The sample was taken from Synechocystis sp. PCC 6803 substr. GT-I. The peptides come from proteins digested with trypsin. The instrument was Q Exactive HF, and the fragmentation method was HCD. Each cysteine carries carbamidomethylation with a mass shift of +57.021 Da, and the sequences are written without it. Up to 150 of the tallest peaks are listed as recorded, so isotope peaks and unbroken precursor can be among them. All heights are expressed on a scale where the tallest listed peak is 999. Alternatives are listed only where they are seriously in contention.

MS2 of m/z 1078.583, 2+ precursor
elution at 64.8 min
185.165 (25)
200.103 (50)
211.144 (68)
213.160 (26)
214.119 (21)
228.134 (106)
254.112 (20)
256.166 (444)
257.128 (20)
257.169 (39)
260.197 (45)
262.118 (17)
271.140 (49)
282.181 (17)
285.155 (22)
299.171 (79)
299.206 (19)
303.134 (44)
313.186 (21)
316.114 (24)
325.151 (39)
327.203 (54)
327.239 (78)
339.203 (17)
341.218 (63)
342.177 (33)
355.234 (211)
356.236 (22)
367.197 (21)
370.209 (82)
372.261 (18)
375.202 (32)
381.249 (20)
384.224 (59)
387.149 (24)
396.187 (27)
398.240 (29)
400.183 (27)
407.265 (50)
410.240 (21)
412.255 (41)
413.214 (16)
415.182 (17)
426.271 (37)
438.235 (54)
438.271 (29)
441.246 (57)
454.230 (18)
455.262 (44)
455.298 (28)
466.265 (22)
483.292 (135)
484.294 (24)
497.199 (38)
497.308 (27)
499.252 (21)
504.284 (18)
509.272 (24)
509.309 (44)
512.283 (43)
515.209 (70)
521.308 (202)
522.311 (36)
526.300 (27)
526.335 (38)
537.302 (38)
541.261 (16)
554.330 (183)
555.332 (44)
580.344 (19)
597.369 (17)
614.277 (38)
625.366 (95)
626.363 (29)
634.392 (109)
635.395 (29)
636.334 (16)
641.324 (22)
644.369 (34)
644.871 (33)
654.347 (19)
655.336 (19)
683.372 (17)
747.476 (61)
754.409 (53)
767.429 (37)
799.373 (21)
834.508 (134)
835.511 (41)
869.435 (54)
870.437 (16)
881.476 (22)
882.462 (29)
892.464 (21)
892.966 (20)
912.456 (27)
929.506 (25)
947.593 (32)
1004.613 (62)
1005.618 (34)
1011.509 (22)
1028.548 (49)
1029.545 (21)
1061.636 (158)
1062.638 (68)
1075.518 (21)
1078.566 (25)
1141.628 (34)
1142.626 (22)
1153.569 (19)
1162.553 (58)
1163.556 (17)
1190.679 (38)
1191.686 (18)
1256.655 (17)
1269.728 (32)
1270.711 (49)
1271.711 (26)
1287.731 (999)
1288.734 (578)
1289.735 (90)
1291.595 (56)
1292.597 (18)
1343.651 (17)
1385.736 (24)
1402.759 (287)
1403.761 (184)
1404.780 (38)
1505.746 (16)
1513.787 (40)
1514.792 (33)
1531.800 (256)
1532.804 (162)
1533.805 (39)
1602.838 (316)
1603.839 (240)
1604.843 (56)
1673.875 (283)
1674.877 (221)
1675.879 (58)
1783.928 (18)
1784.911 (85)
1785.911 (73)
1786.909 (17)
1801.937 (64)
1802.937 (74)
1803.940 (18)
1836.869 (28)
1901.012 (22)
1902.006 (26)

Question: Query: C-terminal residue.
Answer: That is lysine (K).

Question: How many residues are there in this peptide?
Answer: Length: 21 residues.

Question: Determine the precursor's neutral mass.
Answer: 2155.151 Da, from (m/z − 1.00728) × 2.

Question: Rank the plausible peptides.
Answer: AAIVQAAEDPEGGLSLINFIK, 0.99

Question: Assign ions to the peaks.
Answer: 185.17 is internal IV-CO; 200.10 is internal QA; 213.16 is internal IV; 228.13 is internal VQ; 256.17 is b3; 257.17 is b3 13C; 260.20 is y2; 262.12 is internal NF; 271.14 is internal QAA; 299.17 is internal VQA; 316.11 is internal AED; 327.24 is a4; 341.22 is internal IVQ; 355.23 is b4; 356.24 is b4 13C; 370.21 is internal VQAA; 375.20 is internal INF; 387.15 is internal AAED; 400.18 is internal QAAE; 407.27 is y3; 412.26 is internal AIVQ; 454.23 is internal PEGGL; 455.30 is a5; 466.27 is b5-NH3; 483.29 is b5; 484.29 is b5 13C; 504.28 is y4-NH3; 521.31 is y4; 522.31 is y4 13C; 526.34 is a6; 537.30 is b6-NH3; 541.26 is internal PEGGLS; 554.33 is b6; 555.33 is b6 13C; 597.37 is a7; 625.37 is b7; 634.39 is y5; 635.40 is y5 13C; 644.37 is y12++; 644.87 is y12++ 13C; 747.48 is y6; 754.41 is b8; 834.51 is y7; 835.51 is y7 13C; 869.44 is b9; 870.44 is b9 13C; 892.46 is y17-H2O++; 892.97 is y17-H2O++ 13C; 947.59 is y8; 1004.61 is y9; 1005.62 is y9 13C; 1061.64 is y10; 1062.64 is y10 13C; 1190.68 is y11; 1191.69 is y11 13C; 1269.73 is y12-H2O; 1270.71 is y12-NH3; 1271.71 is y12-NH3 13C; 1287.73 is y12; 1288.73 is y12 13C; 1289.74 is y12 13C2; 1385.74 is y13-NH3; 1402.76 is y13; 1403.76 is y13 13C; 1505.75 is b16-NH3; 1513.79 is y14-H2O; 1514.79 is y14-H2O 13C; 1531.80 is y14; 1532.80 is y14 13C; 1533.81 is y14 13C2; 1602.84 is y15; 1603.84 is y15 13C; 1604.84 is y15 13C2; 1673.88 is y16; 1674.88 is y16 13C; 1675.88 is y16 13C2; 1783.93 is y17-H2O; 1784.91 is y17-NH3; 1785.91 is y17-NH3 13C; 1786.91 is y17-NH3 13C2; 1801.94 is y17; 1802.94 is y17 13C; 1803.94 is y17 13C2; 1901.01 is y18; 1902.01 is y18 13C

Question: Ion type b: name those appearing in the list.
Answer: b3, b4, b5, b6, b7, b8 and b9.

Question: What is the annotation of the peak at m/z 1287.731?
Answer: m/z 1287.731, ion y12, the last 12 residues (PEGGLSLINFIK), charge 1+.

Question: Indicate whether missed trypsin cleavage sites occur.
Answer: None were missed.